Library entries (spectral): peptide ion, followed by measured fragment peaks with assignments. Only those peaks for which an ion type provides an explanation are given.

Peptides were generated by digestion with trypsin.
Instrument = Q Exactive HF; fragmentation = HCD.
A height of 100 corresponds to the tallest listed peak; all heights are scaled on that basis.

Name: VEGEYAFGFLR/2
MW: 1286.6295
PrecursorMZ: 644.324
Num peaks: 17
102.055 20 E immonium
120.081 35 F immonium
136.076 53 Y immonium
175.119 26 y1
187.071 6 EG internal
201.123 100 a2
229.118 66 b2
286.140 19 b3
298.103 5 EGE-H2O internal
316.112 7 EGE internal
492.293 25 y4
639.360 31 y5
710.398 37 y6
873.460 55 y7
1002.504 5 y8
1059.524 80 y9
1188.558 13 y10
Estimated confidence: 0.99